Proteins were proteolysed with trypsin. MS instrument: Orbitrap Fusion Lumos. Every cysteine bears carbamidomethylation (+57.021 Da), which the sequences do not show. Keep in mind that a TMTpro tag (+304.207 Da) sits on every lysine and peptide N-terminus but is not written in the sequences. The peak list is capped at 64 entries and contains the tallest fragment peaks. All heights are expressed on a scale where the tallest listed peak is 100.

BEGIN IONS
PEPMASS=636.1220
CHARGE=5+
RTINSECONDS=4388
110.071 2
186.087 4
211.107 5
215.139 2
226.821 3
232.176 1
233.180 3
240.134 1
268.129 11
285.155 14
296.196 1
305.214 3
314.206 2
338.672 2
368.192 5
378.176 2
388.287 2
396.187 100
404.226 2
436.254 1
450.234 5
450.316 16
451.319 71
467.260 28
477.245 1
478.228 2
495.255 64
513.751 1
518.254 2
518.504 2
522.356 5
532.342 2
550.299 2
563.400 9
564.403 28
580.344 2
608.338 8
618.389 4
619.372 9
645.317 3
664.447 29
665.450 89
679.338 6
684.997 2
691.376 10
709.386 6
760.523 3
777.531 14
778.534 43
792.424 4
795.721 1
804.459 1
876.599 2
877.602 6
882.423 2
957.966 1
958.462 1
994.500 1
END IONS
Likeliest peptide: MNELMALHTGQSLEQIERDTERDR
Probability: 90%
Competing matches: -
PTMs: only the fixed ones; Molecular formula: C124[13C]7H219N39[15N]2O46S2; Error: +1.9 ppm; Matched intensity: 19%; Bond coverage: 7 of 23; Neutral mass: 3175.574 Da; Order not fixed by the main ion series: M5-A6, L7-R18, T20-R24
Explained peaks: y6++ at 396.187; b3 at 679.338; b4 at 792.424; intact tag at 305.214; Imm-H at 110.071; y5++ at 338.672; b2 at 550.299; y16-NH3++ at 958.462; b6 at 994.500; b1 at 436.254; y20+++ at 795.721; y16-H2O++ at 957.966